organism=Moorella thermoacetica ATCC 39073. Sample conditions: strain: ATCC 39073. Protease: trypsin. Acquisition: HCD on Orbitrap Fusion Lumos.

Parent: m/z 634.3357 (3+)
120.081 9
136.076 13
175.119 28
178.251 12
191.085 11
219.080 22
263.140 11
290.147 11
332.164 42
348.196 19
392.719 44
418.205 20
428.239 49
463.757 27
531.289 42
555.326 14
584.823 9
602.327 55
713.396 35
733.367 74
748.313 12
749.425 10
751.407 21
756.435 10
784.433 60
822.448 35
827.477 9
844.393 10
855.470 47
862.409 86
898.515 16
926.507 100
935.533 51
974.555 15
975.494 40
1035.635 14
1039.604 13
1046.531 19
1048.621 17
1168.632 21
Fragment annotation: 120.081 -> b2-NH3^2, 175.119 -> y1, 290.147 -> y2, 348.196 -> b7-H2O^2, 392.719 -> b8^2, 418.205 -> y3, 428.239 -> b9^2, 463.757 -> b10^2, 531.289 -> y4, 555.326 -> b5, 584.823 -> b12^2, 602.327 -> y5, 713.396 -> b7, 733.367 -> y6, 756.435 -> a8, 784.433 -> b8, 827.477 -> a9, 844.393 -> y7-H2O, 855.470 -> b9, 862.409 -> y7, 898.515 -> a10, 926.507 -> b10, 975.494 -> y8, 1046.531 -> y9, 1168.632 -> b12
Plausible peptides:
#1 RVEAVTGAAALEMALQDR | confident
Modifications: none | Calculated monoisotopic mass: 1899.9836 Da | Precursor mass error: +0.9 ppm | Matched intensity: 74% | Bonds covered: 12 of 17 | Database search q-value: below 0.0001 | Order not shown by the fragments: R1-V5, T6-G7